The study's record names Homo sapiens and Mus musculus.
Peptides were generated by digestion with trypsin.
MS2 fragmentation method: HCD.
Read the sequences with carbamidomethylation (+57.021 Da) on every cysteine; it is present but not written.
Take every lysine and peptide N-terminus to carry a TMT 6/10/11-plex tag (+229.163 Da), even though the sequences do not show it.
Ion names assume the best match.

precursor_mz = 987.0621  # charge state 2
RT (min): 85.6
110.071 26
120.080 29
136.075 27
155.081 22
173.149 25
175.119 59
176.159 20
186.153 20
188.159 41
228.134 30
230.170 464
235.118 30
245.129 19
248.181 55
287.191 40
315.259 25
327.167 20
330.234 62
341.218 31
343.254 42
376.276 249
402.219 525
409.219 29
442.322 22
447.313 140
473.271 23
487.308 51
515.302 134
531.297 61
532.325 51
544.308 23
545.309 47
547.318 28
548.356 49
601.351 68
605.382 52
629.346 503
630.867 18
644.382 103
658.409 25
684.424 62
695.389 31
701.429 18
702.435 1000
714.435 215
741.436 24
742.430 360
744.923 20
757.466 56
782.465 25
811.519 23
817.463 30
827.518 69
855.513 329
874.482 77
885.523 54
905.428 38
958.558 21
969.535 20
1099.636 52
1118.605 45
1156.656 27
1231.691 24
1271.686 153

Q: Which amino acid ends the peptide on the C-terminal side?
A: K (lysine).

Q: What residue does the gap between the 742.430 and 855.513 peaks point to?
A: The gap is 113.083, which matches leucine or isoleucine (L/I), residue mass 113.084.

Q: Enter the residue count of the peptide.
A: A total of 15 residues.

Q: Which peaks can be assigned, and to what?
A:
| m/z | ion |
|---|---|
| 376.28 | y1+ +K |
| 447.31 | y2+ +A |
| 548.36 | y3+ +T |
| 605.38 | y4+ +G |
| 702.44 | y5+ +P |
| 817.46 | y6+ +D |
| 874.48 | y7+ +G |
| 1118.61 | y9+ +ML |
| 1231.69 | y10+ +L |
| 287.19 | b1+ +G |
| 402.22 | b2+ +D |
| 515.30 | b3+ +I |
| 629.35 | b4+ +N |
| 742.43 | b5+ +L |
| 855.51 | b6+ +L |
| 1099.64 | b8+ +ML |
| 1156.66 | b9+ +G |
| 1271.69 | b10+ +D |
| 684.42 | y5-H2O+ |
| 969.54 | b7-NH3+ |
| 487.31 | a3+ |
| 601.35 | a4+ |
| 714.44 | a5+ |
| 827.52 | a6+ |
| 155.08 | int(PG) |
| 228.13 | int(IN) |
| 245.13 | int(LM) |
| 327.17 | int(PGTA) |
| 341.22 | int(INL) |
| 230.17 | whole tag |

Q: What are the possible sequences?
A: GDINLLMLGDPGTAK (0.99)

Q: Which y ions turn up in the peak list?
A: y1, y2, y3, y4, y5, y6, y7, y9 and y10.

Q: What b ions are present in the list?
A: b1, b2, b3, b4, b5, b6, b8, b9 and b10.

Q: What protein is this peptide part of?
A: DNA replication licensing factor MCM5 (MCM5, P33992, Homo sapiens), residues 373 to 387; the same sequence is also encoded elsewhere (other genes: 1).